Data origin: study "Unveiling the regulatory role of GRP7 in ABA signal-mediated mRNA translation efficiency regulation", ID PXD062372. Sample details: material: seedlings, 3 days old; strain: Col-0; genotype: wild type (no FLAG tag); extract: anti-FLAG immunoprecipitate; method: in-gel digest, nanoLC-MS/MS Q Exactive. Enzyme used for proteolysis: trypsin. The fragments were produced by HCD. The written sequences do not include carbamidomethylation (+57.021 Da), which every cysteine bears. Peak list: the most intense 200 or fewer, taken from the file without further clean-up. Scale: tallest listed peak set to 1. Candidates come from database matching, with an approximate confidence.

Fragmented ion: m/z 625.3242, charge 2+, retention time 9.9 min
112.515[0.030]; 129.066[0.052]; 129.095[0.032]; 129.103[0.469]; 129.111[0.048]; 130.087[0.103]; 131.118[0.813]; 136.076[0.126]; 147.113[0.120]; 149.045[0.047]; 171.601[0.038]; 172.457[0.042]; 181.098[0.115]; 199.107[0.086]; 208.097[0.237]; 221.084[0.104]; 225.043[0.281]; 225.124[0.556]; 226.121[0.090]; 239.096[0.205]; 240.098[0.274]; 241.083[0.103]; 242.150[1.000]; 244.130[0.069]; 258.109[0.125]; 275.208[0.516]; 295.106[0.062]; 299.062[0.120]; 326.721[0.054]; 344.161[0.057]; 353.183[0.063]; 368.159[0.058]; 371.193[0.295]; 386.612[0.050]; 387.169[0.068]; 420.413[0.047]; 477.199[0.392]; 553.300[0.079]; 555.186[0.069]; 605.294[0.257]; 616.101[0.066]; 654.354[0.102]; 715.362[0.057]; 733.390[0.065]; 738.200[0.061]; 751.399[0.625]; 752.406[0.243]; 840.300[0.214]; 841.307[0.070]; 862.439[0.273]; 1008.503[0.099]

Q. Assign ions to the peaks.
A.
242.150 b2
751.399 y6
225.124 b2-NH3
275.208 y2
129.103 y1-H2O
477.199 int(PTYD)
371.193 b3
240.098 int(QE-H2O)
862.439 y7-NH3
605.294 int(PTYDK)
752.406 y6 iso1
136.076 imm Y
258.109 int(QE)
147.113 y1
181.098 int(PT-H2O)
130.087 y1-NH3
654.354 y5
1008.503 y8
226.121 int(QP)
199.107 int(PT)
553.300 y4
244.130 int(DK)
733.390 y6-H2O
353.183 b3-H2O

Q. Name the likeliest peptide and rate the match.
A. LQEQPTYDKK (prob. 0.99)

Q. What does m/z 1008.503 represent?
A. m/z 1008.503, ion y8, the last 8 residues (EQPTYDKK), charge 1+.

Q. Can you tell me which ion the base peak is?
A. m/z 242.150 is labelled b2, which refers to the first 2 residues (LQ), charge 1+.